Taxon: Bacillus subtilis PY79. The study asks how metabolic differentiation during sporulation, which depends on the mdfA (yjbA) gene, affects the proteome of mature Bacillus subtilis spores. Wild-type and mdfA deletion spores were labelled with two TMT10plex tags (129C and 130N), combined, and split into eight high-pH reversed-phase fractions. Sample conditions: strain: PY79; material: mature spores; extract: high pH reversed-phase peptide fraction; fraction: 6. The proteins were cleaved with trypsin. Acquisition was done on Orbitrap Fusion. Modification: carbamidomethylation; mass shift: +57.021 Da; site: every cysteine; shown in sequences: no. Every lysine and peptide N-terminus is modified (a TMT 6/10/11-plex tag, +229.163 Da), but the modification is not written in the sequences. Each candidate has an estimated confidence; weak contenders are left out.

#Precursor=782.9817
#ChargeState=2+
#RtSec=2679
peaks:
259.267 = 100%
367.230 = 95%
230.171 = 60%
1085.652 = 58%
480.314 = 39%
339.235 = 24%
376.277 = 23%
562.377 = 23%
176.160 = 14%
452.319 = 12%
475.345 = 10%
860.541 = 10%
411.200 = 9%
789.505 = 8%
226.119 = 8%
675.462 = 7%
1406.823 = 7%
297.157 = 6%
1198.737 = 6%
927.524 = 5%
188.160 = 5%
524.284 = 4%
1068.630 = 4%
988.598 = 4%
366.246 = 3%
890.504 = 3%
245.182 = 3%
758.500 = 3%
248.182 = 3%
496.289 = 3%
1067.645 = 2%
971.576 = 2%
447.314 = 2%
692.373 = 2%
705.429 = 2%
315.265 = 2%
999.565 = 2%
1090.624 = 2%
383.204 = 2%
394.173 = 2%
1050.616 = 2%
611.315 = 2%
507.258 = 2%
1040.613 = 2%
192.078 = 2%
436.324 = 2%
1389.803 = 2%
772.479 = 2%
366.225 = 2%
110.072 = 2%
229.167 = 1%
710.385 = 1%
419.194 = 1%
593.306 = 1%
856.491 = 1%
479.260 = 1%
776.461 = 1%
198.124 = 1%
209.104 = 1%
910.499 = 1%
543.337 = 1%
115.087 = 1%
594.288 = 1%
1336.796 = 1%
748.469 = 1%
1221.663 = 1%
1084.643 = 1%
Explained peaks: 376.28 is y1; 475.35 is y2; 562.38 is y3; 675.46 is y4; 789.51 is y5; 860.54 is y6; 988.60 is y7; 1085.65 is y8; 1198.74 is y9; 367.23 is b1; 480.31 is b2; 705.43 is b4; 776.46 is b5; 890.50 is b6; 1090.62 is b8; 772.48 is y5-NH3; 971.58 is y7-NH3; 1067.65 is y8-H2O; 1068.63 is y8-NH3; 339.24 is a1; 452.32 is a2; 748.47 is a5; 198.12 is internal PQ-CO; 226.12 is internal PQ; 297.16 is internal PQA; 411.20 is internal PQAN; 524.28 is internal PQANI; 611.32 is internal PQANIS; 110.07 is H immonium; 230.17 is whole tag
Candidate: HIPQANISVK, 99%
Elemental formula: C65[13C]8H123N17[15N]2O18
Monoisotopic mass: 1563.9503 Da
Precursor mass error: -0.9 ppm
Share of listed intensity explained: 70%